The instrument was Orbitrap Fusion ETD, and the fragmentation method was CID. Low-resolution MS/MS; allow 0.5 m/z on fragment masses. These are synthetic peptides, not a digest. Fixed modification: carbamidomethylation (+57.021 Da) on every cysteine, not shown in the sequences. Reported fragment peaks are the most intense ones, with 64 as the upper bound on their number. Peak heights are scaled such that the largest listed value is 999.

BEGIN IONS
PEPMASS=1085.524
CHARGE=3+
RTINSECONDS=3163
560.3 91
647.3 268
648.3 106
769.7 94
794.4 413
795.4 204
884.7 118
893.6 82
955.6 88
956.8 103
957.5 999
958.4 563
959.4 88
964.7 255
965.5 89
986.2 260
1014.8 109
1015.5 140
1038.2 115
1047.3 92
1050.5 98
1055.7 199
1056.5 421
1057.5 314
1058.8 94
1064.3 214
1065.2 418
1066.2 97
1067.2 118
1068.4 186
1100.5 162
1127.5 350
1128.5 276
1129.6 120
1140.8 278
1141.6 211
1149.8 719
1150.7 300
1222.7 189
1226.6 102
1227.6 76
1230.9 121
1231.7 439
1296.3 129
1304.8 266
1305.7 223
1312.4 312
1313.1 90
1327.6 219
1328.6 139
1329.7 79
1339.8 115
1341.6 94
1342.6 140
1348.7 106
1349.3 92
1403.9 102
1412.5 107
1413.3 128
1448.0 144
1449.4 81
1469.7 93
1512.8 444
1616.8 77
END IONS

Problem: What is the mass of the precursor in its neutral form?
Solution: First m/z − 1.00728, then × 3: 3253.550 Da.

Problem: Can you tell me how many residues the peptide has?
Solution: Residues: 29.

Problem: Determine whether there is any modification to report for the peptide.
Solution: Yes, the peptide bears oxidation on M12.

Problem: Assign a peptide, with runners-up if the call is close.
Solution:
1. AATFQLPGHQEM(ox)PLTFQDVAVYFSQAEGR [95%]

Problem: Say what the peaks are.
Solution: 560.3 is y(5) | 647.3 is y(6) | 648.3 is y(6) M+1 | 794.4 is y(7) | 795.4 is y(7) M+1 | 893.6 is b(16)++ | 955.6 is y(17)-H2O++ or y(25)+++ | 957.5 is y(8) | 958.4 is y(8) M+1 | 964.7 is y(17)++ | 1038.2 is y(18)++ or y(27)+++ | 1056.5 is y(9) | 1057.5 is y(9) M+1 | 1100.5 is b(20)++ | 1127.5 is y(10) | 1128.5 is y(10) M+1 | 1149.8 is b(21)++ | 1226.6 is y(11) | 1227.6 is y(11) M+1 | 1304.8 is b(23)++ | 1312.4 is y(23)++ | 1327.6 is b(12) | 1328.6 is b(12) M+1 | 1341.6 is y(12) | 1412.5 is b(25)++ | 1448.0 is b(26)++ | 1469.7 is y(13) | 1616.8 is y(14)

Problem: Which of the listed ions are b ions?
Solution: b12, b16, b20, b21, b23, b25 and b26.

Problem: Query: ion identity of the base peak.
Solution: What appears at m/z 957.5 is y(8), namely the last 8 residues (YFSQAEGR), charge 1+.